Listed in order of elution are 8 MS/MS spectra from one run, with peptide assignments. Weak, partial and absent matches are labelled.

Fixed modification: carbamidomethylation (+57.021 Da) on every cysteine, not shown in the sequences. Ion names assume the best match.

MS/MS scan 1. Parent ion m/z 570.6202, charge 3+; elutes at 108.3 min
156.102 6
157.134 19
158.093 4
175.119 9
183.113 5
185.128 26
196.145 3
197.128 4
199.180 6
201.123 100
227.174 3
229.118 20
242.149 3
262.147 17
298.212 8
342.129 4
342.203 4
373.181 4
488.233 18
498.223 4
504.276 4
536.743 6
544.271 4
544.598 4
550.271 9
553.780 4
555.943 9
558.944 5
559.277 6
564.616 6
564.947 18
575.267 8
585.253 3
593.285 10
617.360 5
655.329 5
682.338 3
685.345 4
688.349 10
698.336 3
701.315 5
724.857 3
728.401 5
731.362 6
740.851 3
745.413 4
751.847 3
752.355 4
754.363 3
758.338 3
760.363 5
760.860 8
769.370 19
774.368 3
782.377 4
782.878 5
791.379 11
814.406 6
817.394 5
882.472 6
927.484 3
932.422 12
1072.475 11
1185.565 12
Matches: not identified

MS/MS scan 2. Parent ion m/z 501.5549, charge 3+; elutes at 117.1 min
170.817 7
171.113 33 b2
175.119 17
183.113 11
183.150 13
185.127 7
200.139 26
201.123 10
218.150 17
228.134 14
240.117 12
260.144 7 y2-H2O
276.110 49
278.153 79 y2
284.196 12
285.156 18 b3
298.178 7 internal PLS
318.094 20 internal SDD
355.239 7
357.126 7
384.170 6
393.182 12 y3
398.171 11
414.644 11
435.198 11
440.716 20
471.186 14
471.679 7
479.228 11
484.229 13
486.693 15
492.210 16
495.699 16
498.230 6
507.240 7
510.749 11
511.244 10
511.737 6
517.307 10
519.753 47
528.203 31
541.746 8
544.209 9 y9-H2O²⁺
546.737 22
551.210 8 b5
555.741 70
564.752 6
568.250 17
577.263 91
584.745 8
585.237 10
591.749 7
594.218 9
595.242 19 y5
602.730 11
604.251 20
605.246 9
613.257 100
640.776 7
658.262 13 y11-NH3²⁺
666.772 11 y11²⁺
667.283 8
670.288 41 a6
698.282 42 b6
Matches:
- GLNLDFPLSDDMK + a calcium ion in place of two protons (+37.947 Da) (site open): 0.90
From protein: Glutamate and aspartate transporter subunit periplasmic-binding component of ABC superfamily (gltI, Q1LRE1)
Residues: 275-287

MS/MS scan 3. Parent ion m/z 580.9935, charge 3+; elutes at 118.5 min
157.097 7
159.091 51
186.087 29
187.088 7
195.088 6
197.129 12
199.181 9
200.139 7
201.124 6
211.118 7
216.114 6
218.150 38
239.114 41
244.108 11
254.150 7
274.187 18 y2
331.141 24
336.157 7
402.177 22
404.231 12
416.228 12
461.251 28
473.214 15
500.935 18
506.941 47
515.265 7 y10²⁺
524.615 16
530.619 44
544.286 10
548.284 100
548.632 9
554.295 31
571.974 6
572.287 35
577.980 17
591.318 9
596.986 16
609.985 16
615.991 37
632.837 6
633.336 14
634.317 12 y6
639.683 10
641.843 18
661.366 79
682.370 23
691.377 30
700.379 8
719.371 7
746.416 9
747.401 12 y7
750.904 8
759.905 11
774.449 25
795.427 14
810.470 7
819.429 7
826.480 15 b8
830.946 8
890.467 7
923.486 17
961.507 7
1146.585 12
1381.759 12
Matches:
- FPLVIAANPALSASN(+0.98)VR: 0.40

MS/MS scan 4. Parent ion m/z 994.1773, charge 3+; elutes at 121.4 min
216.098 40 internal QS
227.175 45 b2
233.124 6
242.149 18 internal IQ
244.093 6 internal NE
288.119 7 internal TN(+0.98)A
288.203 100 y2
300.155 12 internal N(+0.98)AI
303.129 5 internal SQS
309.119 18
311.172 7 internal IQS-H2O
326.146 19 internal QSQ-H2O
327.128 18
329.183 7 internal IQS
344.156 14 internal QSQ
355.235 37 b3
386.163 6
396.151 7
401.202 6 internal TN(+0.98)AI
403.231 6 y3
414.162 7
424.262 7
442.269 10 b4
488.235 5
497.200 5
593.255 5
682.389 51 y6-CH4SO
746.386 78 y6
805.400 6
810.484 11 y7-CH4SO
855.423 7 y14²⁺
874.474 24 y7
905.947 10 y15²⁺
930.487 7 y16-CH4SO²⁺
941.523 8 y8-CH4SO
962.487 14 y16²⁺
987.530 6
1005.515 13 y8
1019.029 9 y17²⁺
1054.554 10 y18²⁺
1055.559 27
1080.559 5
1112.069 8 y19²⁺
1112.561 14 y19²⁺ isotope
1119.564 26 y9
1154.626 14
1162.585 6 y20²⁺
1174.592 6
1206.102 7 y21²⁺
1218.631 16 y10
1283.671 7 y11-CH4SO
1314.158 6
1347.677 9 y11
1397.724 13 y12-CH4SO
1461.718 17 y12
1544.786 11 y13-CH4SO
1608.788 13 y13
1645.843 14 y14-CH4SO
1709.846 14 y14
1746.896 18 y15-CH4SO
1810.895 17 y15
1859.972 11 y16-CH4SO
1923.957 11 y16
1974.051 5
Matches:
- LIQSQSTN(+0.98)AILTTFNEVNMKPVM(+15.99)DLR: 0.95
Bonds covered: 21 of 25
From protein: Dihydrolipoyllysine-residue succinyltransferase component of 2-oxoglutarate dehydrogenase complex (sucB, Q1LLP8)
Residues: 206-231

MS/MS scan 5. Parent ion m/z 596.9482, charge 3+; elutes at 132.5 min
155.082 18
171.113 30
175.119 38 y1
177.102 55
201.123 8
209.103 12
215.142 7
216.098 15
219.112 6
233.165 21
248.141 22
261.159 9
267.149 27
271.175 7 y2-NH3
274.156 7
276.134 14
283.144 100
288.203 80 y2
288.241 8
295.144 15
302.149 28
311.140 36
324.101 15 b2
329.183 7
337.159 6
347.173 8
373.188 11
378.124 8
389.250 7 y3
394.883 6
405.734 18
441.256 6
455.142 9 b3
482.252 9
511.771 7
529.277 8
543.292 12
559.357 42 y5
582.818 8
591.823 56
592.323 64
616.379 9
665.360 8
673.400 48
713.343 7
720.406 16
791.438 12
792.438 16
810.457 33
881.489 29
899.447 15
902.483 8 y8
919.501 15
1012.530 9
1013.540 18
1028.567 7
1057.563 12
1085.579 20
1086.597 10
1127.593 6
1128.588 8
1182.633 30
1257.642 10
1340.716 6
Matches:
- YCMLN(+0.98)GFDDIGLTLR: 0.90
Bonds covered: 7 of 14
From protein: 3-isopropylmalate dehydratase small subunit (leuD, Q1LKH6)
Residues: 177-191

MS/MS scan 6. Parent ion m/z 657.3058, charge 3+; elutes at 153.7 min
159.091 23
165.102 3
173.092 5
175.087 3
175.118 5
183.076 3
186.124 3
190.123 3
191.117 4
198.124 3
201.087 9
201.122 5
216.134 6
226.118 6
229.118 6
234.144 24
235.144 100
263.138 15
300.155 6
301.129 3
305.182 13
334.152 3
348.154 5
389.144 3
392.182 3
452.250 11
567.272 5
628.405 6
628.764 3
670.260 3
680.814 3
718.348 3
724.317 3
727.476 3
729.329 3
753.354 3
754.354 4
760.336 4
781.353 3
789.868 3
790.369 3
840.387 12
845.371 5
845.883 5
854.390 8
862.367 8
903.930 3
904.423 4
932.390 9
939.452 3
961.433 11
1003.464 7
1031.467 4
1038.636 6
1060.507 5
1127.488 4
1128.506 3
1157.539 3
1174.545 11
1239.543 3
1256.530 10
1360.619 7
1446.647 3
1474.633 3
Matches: no peptide assigned

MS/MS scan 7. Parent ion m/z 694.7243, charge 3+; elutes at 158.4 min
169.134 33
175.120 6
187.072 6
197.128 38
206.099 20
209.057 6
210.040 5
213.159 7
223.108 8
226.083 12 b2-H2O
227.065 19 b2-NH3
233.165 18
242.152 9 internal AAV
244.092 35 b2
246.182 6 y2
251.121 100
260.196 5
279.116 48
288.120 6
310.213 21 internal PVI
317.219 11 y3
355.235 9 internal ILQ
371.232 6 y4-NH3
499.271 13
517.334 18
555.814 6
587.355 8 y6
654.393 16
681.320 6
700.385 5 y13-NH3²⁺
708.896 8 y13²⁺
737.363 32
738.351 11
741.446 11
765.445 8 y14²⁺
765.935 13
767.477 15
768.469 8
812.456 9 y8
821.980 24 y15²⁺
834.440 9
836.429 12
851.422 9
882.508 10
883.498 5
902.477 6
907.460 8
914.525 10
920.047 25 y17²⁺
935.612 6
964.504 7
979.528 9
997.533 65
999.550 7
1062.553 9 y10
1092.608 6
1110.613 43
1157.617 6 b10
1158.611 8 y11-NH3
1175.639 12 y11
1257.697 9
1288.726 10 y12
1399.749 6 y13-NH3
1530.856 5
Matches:
- DQPVILQLLDLPQAQAAVK with a sodium ion in place of a proton (+21.982 Da); the site is not settled: 0.90
From protein: Malate dehydrogenase (mdh, Q1LKG0)
Residues: 34-52

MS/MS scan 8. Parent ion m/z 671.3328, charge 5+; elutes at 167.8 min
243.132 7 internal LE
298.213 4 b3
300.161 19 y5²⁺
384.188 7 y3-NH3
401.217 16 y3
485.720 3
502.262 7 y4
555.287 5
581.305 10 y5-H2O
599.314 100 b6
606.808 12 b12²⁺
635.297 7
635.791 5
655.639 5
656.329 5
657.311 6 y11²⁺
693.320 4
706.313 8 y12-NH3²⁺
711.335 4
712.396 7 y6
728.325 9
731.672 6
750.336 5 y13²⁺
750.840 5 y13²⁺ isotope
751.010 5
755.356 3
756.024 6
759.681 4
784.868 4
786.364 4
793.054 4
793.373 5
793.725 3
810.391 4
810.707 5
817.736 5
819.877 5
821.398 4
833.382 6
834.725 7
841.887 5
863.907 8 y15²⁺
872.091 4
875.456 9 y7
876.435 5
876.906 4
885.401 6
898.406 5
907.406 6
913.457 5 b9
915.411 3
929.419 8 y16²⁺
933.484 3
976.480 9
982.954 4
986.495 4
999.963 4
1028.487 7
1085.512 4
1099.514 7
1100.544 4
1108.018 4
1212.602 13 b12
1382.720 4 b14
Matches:
- LALEGDKGELGEVAIMNLADALDTYIPTPER with a potassium ion in place of a proton (+37.956 Da); the site is not settled: 0.40

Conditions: The specimen is from Cupriavidus metallidurans CH34. Cupriavidus metallidurans CH34 and its plasmid-free derivative AE104 were challenged with a toxic metal mix or starved of metals with EDTA and compared with untreated controls. Label-free bottom-up proteomics measured the proteome changes after 3 hours (1.5 cell duplications), in soluble and membrane fractions. Recorded for this sample: medium: Tris-buffered mineral salt medium with sodium gluconate. Proteolysis was carried out with trypsin. The spectra come from Orbitrap Exploris 480, and fragmentation was by HCD.